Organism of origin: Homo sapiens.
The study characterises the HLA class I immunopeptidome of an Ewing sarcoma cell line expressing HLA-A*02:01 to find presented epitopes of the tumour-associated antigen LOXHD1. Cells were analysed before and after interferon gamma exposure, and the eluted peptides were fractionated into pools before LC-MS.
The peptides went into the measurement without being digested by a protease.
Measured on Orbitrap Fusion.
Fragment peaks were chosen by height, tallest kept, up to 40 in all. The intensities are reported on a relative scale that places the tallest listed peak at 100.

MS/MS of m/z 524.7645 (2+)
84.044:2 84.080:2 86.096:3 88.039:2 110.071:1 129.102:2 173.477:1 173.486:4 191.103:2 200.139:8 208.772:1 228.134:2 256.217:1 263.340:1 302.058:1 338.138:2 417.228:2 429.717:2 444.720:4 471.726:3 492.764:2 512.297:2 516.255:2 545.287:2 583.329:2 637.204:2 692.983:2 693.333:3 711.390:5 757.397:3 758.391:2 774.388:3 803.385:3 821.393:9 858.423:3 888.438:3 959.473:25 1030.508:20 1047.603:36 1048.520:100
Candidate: NLQRAQM[Oxidation]TA
Probability correct: 0.99
Formula: C41H73N15O15S
Error: +1.3 ppm
Share of listed intensity explained: 66%
Bond coverage: 7 of 8
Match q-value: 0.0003
Species: Homo sapiens
Precursor neutral mass: 1047.514 Da
Interpreted peaks: 1048.520 is parent+ | 959.473 is b8+ | 821.393 is y7+ | 200.139 is a2+ | 711.390 is b6+ | 858.423 is b7+ | 693.333 is y6+ | 757.397 is y7-CH4SO+ | 471.726 is b8-NH3++ | 803.385 is y7-H2O+ | 86.096 is Imm-L/I | 191.103 is y2+ | 583.329 is b5+ | 228.134 is b2+ | 516.255 is parent-NH3++ | 338.138 is y3+ | 429.717 is b7++ | 84.044 is Imm-Q-NH3 | 512.297 is b4+ | 492.764 is parent-CH4SO++